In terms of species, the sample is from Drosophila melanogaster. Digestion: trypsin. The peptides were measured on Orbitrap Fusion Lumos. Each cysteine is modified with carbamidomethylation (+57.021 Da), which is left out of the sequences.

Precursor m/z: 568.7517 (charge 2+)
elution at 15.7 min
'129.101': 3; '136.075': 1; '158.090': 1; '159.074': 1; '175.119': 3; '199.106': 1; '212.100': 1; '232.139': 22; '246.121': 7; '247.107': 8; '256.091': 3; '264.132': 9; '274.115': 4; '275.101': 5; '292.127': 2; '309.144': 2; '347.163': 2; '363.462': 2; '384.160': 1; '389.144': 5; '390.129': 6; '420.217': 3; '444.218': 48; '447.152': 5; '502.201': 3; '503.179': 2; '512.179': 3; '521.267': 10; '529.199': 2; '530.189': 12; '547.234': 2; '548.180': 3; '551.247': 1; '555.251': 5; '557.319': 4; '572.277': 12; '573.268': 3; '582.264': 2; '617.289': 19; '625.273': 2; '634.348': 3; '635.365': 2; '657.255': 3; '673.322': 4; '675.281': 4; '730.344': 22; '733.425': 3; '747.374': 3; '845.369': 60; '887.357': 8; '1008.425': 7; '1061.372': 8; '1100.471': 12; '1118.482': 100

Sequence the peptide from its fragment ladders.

The precursor sits at m/z 568.7517 with charge 2+, so the neutral mass is 1135.489 Da.

y series, C-terminal residue first, counted from water plus a proton (19.018):
y1 175.119: +156.101 = R
y2 232.139: +57.020 = G
y3 347.163: +115.024 = D
y4 444.218: +97.055 = P
y5 572.277: +128.059 = Q
y6 673.322: +101.045 = T
y7 730.344: +57.022 = G
y8 845.369: +115.025 = D
y9 1008.425: +163.056 = Y
From the end of the y ladder to the whole peptide (MH+): 128.07 = Q

The peptide QYDGTQPDGR is the match, with a theoretical mass of 1135.489 Da.

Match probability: 99%
What each peak is:
mz,ion
175.119,y1
232.139,y2
347.163,y3
444.218,y4
572.277,y5
673.322,y6
730.344,y7
845.369,y8
1008.425,y9
292.127,b2
158.090,y1-NH3
555.251,y5-NH3
274.115,b2-H2O
275.101,b2-NH3
389.144,b3-H2O
390.129,b3-NH3
447.152,b4-NH3
887.357,b8-H2O
264.132,a2
159.074,internal GT
136.075,Y immonium